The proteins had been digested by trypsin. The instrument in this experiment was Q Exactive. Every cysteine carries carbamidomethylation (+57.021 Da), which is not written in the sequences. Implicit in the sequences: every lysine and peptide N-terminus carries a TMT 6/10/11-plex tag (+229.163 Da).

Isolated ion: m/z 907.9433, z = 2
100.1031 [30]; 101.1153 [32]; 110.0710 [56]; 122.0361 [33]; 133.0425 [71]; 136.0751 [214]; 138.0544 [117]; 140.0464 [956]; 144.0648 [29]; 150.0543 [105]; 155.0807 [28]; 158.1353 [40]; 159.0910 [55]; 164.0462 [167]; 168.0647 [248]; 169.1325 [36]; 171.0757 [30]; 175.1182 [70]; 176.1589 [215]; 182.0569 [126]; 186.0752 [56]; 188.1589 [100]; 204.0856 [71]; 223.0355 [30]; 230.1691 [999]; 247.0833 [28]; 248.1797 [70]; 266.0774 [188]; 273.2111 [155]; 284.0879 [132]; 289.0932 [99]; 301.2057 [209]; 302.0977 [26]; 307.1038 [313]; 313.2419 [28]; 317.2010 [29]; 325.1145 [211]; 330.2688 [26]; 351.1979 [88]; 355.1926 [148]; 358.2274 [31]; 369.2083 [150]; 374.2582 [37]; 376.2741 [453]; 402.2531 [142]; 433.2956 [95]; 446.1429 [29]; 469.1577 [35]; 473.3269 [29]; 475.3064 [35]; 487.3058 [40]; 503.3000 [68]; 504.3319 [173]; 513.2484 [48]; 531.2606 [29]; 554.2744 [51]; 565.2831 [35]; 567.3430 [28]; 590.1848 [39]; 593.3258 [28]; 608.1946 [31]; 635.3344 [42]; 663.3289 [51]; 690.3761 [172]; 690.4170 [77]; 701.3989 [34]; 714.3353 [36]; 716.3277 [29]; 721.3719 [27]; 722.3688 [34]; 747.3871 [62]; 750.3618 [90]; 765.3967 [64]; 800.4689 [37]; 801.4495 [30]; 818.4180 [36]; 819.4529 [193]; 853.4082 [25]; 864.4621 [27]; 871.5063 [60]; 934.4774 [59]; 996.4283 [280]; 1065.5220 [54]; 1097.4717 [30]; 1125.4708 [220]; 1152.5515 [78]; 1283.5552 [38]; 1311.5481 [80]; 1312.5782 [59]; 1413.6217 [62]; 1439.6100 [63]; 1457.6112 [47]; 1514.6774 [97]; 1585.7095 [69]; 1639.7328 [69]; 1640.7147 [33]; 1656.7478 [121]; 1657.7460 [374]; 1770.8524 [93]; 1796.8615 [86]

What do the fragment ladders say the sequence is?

A neutral mass of 1813.872 Da follows from the precursor at m/z 907.9433 with charge 2+.

y series | from C-terminus | start H2O + H+ (19.018):
y1 376.2741: +357.2563 = K(+229.16)
y2 504.3319: +128.0578 = Q
y3 690.4170: +186.0851 = W
y4 819.4529: +129.0359 = E
y5 934.4774: +115.0245 = D
y6 1065.5220: +131.0446 = M
y7 1152.5515: +87.0295 = S
y8 1312.5782: +160.0267 = C(+57.02)
y9 1413.6217: +101.0435 = T
y10 1514.6774: +101.0557 = T
Whole peptide (MH+) minus the last y ion: 300.20 = A with the terminal +229.16

b-ion ladder, read starting at the N-terminus, from a single proton (1.007):
b1 301.2057: +300.1984 = A with the terminal +229.16
b2 402.2531: +101.0474 = T
b3 503.3000: +101.0469 = T
b4 663.3289: +160.0289 = C(+57.02)
b5 750.3618: +87.0329 = S
b7 996.4283: +246.0665 = a gap that could be D + M
b8 1125.4708: +129.0425 = E
b9 1311.5481: +186.0773 = W
b10 1439.6100: +128.0619 = Q
From the final b ion to the whole peptide (MH+ minus water): 357.26 = K(+229.16)

So the match is ATTCSMDEWQK, and its mass works out to 1813.874 Da.

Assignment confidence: confident, 99%
Fragment ions: 376.2741 is y1 | 504.3319 is y2 | 690.4170 is y3 | 819.4529 is y4 | 934.4774 is y5 | 1065.5220 is y6 | 1152.5515 is y7 | 1312.5782 is y8 | 1413.6217 is y9 | 1514.6774 is y10 | 301.2057 is b1 | 402.2531 is b2 | 503.3000 is b3 | 663.3289 is b4 | 750.3618 is b5 | 996.4283 is b7 | 1125.4708 is b8 | 1311.5481 is b9 | 1439.6100 is b10 | 487.3058 is y2-NH3 | 801.4495 is y4-H2O | 273.2111 is a1 | 374.2582 is a2 | 475.3064 is a3 | 635.3344 is a4 | 722.3688 is a5 | 1097.4717 is a8 | 1283.5552 is a9 | 133.0425 is Imm-C(cam) | 159.0910 is Imm-W | 230.1691 is whole tag